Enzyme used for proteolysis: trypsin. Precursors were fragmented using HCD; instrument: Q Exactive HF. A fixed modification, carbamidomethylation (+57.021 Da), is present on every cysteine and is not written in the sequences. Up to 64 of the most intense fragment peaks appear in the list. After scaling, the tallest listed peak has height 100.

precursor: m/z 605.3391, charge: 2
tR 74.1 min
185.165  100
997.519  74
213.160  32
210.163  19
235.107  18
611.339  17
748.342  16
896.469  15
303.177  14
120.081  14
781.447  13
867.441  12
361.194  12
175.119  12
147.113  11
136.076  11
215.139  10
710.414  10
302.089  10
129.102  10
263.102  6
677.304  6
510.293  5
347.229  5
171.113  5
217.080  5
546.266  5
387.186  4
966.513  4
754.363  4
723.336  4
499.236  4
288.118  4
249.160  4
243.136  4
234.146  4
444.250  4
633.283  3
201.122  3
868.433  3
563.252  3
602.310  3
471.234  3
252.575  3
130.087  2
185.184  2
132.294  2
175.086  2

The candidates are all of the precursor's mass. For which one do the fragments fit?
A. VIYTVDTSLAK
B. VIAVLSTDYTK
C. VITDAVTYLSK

C, that is, VITDAVTYLSK. The matched b and y ions number 3 for A, 3 for B and 10 for C.

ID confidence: 99%
Assignments: 129.102: y1-H2O; 130.087: y1-NH3; 136.076: Imm-Y; 147.113: y1; 171.113: internal AV; 185.165: a2; 201.122: internal VT; 213.160: b2; 215.139: internal IT; 217.080: internal TD; 234.146: y2; 288.118: internal TDA; 347.229: y3; 387.186: internal TDAV; 510.293: y4; 611.339: y5; 710.414: y6; 781.447: y7; 896.469: y8; 997.519: y9
Likely co-fragmented peptide: M[Oxidation]THLPTGIVVAMQDQR (3+, m/z 604.97): 175.119: y1; 303.177: y2; 499.236: b4; 546.266: y4; 677.304: y5; 748.342: y6; 867.441: b8; 966.513: b9